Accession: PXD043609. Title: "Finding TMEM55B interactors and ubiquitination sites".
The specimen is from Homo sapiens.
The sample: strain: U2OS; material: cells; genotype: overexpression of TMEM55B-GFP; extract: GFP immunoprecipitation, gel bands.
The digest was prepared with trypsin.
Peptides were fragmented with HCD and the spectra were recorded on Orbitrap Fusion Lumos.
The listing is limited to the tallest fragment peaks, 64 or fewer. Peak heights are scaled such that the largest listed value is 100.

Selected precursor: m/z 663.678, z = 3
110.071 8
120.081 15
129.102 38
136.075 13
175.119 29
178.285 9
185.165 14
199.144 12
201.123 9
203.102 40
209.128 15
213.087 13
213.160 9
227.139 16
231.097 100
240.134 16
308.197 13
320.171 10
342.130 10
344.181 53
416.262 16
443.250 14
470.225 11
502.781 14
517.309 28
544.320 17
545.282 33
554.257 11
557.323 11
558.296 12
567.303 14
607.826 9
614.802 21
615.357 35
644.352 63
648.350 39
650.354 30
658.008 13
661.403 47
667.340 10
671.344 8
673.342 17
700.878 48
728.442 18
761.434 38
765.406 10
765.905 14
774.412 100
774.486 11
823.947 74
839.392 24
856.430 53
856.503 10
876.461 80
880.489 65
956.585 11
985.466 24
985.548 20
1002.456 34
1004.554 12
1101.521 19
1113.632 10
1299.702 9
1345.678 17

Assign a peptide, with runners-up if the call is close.
RYPQVPDEKDLMTQLR [99%]

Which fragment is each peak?
175.119: y1, 416.262: y3, 517.309: y4, 648.350: y5, 761.434: y6, 876.461: y7, 1004.554: y8, 502.781: y8++, 567.303: y9++, 1345.678: y11, 673.342: y11++, 320.171: b2, 545.282: b4, 644.352: b5, 856.430: b7, 985.466: b8, 614.802: b10++, 671.344: b11++, 558.296: y9-H2O++, 658.008: prec-NH3+++, 342.130: internal PDE, 470.225: internal PDEK, 136.075: imm. Y

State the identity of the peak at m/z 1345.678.
Ion: y11. m/z: 1345.678. Corresponds to the last 11 residues (PDEKDLMTQLR), charge 1+.